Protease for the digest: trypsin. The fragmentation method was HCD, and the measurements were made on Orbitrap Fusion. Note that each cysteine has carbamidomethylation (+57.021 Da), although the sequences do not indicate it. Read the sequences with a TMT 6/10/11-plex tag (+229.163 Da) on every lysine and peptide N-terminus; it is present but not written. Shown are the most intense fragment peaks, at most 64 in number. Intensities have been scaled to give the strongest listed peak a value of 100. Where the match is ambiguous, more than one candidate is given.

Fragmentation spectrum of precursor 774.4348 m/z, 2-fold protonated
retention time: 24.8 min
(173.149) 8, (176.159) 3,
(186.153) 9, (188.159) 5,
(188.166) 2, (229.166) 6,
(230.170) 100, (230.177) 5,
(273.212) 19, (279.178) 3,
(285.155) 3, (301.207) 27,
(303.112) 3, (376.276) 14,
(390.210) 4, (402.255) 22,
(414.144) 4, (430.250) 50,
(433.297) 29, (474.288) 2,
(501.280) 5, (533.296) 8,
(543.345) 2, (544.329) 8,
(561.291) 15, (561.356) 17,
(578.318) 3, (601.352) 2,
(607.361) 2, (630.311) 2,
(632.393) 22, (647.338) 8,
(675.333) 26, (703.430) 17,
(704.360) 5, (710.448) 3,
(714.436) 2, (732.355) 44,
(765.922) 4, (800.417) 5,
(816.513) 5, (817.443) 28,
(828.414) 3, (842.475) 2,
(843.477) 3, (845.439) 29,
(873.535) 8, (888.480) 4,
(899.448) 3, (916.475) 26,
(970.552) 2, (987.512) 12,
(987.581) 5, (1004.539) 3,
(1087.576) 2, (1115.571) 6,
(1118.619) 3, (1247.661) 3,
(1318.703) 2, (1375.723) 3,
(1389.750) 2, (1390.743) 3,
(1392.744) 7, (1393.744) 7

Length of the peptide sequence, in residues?
A total of 11 residues.

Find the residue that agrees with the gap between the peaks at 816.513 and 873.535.
Here the gap is 57.022, a match for glycine (G) with its residue mass of 57.021.

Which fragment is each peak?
{"y1 +K": 376.276, "y2 +G": 433.297, "y3 +Q": 561.356, "y4 +A": 632.393, "y5 +A": 703.430, "y6 +L": 816.513, "y7 +G": 873.535, "y8 +N": 987.581, "y9 +M": 1118.619, "y10 +E": 1247.661, "b1 +A": 301.207, "b2 +E": 430.250, "b3 +M": 561.291, "b4 +N": 675.333, "b5 +G": 732.355, "b6 +L": 845.439, "b7 +A": 916.475, "b8 +A": 987.512, "b9 +Q": 1115.571, "y3-H2O": 543.345, "y3-NH3": 544.329, "y8-NH3": 970.552, "b6-NH3": 828.414, "b7-NH3": 899.448, "a1": 273.212, "a2": 402.255, "a3": 533.296, "a4": 647.338, "a5": 704.360, "a6": 817.443, "a7": 888.480, "a9": 1087.576, "precursor-NH3++": 765.922, "internal NGL": 285.155, "internal MNG": 303.112, "cleaved tag": 230.170}

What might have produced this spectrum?
AEMNGLAAQGK (confident)
Looks chimeric with: SGQVLEVSGSK (2+, m/z 774.95): b4 601.352, y4 607.361, b5 714.436, b6 843.477